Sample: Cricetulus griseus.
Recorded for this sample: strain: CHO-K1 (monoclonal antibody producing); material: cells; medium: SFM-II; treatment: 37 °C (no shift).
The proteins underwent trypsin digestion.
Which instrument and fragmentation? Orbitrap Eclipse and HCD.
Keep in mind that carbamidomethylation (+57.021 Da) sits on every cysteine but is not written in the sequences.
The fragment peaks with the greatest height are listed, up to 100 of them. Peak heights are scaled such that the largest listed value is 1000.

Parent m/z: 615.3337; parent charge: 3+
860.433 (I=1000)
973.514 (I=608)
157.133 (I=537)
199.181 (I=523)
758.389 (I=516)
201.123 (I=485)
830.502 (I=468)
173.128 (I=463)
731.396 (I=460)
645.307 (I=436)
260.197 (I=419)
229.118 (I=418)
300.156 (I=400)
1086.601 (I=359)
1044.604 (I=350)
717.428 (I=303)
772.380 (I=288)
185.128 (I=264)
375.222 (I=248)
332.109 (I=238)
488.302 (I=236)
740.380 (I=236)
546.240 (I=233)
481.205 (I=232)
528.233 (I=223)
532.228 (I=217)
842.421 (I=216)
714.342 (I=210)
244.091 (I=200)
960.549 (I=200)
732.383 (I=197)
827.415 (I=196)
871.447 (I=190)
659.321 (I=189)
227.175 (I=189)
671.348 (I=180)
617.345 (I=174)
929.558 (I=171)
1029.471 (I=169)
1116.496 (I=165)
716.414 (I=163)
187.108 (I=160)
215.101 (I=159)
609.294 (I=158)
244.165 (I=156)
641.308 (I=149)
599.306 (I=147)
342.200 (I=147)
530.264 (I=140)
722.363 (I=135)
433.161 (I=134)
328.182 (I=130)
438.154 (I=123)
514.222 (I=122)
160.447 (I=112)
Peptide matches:
1) VTSEDLILIENELDIK (confidence 0.99)
Modifications: none
Formula: C81H138N18O30
Monoisotopic mass: 1842.9826 Da
Precursor mass error: -1.8 ppm
Share of listed intensity explained: 52%
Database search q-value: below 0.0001
Stretches of unproven order: V1-T2, S3-D5, I15-K16
Explained peaks: 173.13 [a2], 199.18 [int. LI-CO], 201.12 [b2], 227.18 [int. LI], 229.12 [int. DL], 244.09 [int. EN], 260.20 [y2], 332.11 [int. SED], 342.20 [int. DLI], 375.22 [y3], 488.30 [y4], 532.23 [b5], 617.35 [y5], 645.31 [b6], 731.40 [y6], 740.38 [b7-H2O], 758.39 [b7], 842.42 [y7-H2O], 860.43 [y7], 973.51 [y8], 1086.60 [y9]